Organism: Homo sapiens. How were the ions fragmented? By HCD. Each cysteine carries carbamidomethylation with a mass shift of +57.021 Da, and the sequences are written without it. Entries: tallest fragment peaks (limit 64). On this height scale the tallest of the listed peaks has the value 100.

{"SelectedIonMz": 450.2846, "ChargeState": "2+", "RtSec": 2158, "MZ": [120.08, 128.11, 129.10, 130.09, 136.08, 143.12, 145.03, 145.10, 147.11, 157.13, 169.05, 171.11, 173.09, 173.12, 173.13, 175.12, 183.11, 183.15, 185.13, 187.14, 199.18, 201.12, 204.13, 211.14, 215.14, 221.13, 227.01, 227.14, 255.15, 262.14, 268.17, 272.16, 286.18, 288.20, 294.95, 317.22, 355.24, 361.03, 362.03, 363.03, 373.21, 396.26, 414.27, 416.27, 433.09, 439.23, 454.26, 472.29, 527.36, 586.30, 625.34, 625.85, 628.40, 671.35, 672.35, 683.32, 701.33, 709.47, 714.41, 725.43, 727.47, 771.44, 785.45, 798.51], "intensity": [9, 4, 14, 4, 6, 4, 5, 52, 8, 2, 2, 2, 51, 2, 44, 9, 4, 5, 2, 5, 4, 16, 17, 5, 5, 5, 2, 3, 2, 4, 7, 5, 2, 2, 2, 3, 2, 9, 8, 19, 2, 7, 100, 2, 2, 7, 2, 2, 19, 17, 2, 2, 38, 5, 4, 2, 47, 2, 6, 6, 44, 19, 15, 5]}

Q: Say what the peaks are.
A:
- y1, 147.11
- y2, 204.13
- y3, 317.22
- y4, 414.27
- y5, 527.36
- y6, 628.40
- y7, 727.47
- y8, 798.51
- b2, 173.09
- b3, 272.16
- b4, 373.21
- y1-H2O, 129.10
- y1-NH3, 130.09
- y4-H2O, 396.26
- y7-H2O, 709.47
- y7-H2O++, 355.24
- a2, 145.10
- int. AV-CO, 143.12
- int. AV, 171.11
- int. VT-CO, 173.13
- int. VT-H2O, 183.11
- int. IP-CO, 183.15
- int. TI-CO, 187.14
- int. VT, 201.12
- int. IP, 211.14
- int. TI, 215.14
- int. PLG, 268.17

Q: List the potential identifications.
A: TAVTIPLGK
Estimated confidence: firm

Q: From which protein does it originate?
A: Protein AKNAD1 (AKNAD1, Q5T1N1), residues 67 to 75.

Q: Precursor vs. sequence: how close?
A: Expected m/z 450.2817; deviation +6.5 ppm.